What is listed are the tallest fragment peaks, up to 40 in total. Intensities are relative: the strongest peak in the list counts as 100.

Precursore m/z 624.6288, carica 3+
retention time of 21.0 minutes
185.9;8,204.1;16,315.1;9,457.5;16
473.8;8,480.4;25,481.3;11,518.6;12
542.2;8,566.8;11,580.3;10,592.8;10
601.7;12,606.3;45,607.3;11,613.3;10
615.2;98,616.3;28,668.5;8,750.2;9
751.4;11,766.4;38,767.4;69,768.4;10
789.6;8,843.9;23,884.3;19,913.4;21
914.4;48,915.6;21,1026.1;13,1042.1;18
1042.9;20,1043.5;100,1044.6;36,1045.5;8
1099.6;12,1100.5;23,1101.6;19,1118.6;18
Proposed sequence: NAANGATFLM(+15.99)NSPHPADK
Confidence: 0.60
Also possible: something unlisted (confidence 0.40)
Observed mass: 1870.865 Da
Fragment ions: y7 = 751.4, y16²⁺ = 843.9, b2 = 185.9, y3-H2O = 315.1

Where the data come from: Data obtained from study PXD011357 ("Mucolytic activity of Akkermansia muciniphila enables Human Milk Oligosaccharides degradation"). The material is from Akkermansia muciniphila ATCC BAA-835. The study asks whether Akkermansia muciniphila can grow on human milk and degrade human milk oligosaccharides using its mucin-degrading enzymes. Label-free proteomics compared cells grown in basal medium with purified mucin (15 h) against cells grown with 10% human milk (48 h), with 4 biological replicates each and each gel lane cut into three slices. Sample conditions: strain: Muc T (ATCC BAA-835); material: cells; genotype: wild type; medium: basal medium with 0.5% purified mucin; time: 15 h. Digestion: trypsin. Instrument: LTQ Orbitrap (fragmentation by CID). Fragments were measured at unit resolution, so match them within 0.5 m/z.